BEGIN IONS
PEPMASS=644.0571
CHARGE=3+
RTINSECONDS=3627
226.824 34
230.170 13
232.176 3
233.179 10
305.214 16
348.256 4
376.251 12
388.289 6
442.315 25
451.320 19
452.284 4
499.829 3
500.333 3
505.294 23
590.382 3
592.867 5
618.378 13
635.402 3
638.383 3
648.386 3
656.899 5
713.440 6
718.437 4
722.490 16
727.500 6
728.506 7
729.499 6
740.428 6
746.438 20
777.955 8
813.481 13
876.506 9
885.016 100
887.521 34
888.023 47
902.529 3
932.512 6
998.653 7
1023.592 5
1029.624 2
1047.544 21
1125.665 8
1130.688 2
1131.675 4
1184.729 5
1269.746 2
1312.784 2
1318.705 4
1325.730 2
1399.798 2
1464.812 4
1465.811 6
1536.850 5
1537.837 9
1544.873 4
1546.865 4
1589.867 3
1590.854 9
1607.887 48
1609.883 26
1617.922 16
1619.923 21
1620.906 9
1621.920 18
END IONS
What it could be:
1. (tmtpro)-AELQWDK(tmtpro)K(tmtpro) [moderate]
2. (tmtpro)-AEIQWDK(tmtpro)K(tmtpro) [very low]
Measured neutral mass: 1929.149 Da
Ions assigned for the first candidate:
442.315	y2++
505.294	b2
1047.544	b6
746.438	b4
451.320	y1
305.214	cleaved tag
618.378	b3
376.251	b1
777.955	y7++
998.653	y3
740.428	b7++
713.440	y6++
932.512	b5
592.867	y4++
1184.729	y4
656.899	y5++
718.437	a4
348.256	a1
590.382	a3
638.383	precursor-NH3+++
500.333	y3++ iso1
499.829	y3++
648.386	y5-NH3++
1312.784	y5

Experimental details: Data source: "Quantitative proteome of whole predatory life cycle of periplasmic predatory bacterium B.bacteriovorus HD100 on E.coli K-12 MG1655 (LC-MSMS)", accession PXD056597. This sample is of Bdellovibrio bacteriovorus HD100 origin. Recorded for this sample: strain: HD100 and K-12 MG1655; material: cell pellet; genotype: wild type; medium: Ca/HEPES buffer. Proteolytic enzyme: trypsin. Instrument: Orbitrap Fusion Lumos.